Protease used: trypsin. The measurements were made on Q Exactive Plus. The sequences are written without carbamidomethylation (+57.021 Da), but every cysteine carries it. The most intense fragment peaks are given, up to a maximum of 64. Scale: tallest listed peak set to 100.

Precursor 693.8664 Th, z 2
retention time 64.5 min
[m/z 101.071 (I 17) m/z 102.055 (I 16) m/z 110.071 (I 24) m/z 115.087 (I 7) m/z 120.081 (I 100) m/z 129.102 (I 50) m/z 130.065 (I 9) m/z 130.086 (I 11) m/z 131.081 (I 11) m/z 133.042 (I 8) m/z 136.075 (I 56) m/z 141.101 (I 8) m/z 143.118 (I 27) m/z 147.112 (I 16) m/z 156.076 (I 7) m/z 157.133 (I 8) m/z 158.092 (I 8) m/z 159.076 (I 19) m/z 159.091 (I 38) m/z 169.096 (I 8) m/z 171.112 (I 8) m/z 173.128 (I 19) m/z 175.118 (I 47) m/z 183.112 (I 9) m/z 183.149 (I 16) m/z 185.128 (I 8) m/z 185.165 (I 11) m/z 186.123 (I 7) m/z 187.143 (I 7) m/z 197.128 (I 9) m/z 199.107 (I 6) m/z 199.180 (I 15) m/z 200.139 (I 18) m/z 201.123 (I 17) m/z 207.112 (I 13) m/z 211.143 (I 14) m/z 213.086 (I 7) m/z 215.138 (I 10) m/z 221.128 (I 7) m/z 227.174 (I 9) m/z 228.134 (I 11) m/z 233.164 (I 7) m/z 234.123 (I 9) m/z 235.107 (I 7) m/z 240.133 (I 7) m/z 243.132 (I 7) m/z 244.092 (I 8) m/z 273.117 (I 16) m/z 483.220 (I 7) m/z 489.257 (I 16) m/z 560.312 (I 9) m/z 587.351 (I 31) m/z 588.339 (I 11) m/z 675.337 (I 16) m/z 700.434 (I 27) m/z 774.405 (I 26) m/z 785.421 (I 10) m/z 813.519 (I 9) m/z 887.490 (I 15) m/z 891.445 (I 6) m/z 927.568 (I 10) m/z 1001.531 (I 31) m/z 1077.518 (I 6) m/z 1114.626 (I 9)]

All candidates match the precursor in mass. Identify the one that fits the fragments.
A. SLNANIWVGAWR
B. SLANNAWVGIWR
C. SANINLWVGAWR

SANINLWVGAWR (C).

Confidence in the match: 98%
Assigned peaks: {"a2": 131.081, "y1-17": 158.092, "b2": 159.076, "imm. W": 159.091, "y1": 175.118, "internal VGA": 228.134, "b3": 273.117, "b5-17": 483.220, "y4": 489.257, "y6": 774.405, "y7": 887.490, "y8": 1001.531, "y9": 1114.626}